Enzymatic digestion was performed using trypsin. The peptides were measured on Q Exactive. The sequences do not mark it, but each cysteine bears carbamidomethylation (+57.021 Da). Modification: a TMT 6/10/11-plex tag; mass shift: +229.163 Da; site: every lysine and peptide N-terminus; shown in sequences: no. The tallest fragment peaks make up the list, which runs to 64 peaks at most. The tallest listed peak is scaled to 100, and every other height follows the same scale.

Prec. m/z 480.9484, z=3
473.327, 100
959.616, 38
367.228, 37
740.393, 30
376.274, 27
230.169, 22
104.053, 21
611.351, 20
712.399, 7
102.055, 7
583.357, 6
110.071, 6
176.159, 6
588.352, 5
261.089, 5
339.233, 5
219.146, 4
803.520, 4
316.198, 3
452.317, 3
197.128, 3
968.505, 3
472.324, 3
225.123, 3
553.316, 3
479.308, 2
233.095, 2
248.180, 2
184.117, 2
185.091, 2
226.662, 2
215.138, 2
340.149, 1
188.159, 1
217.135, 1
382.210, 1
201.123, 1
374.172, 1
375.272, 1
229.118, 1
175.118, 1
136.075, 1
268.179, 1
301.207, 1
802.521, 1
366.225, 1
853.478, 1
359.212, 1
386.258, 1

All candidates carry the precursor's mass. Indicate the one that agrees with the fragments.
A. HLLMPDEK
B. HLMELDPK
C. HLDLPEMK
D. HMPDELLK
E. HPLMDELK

Answer B: HLMELDPK.

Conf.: 0.99
Assigned peaks: {"376.274": "y1", "473.327": "y2", "588.352": "y3", "367.228": "b1", "184.117": "b1++", "611.351": "b3", "740.393": "b4", "853.478": "b5", "968.505": "b6", "339.233": "a1", "452.317": "a2", "583.357": "a3", "712.399": "a4", "201.123": "LD-CO internal", "229.118": "LD internal", "233.095": "ME-CO internal", "261.089": "ME internal", "374.172": "LME internal", "102.055": "imm. E", "104.053": "imm. M", "110.071": "imm. H", "230.169": "whole tag"}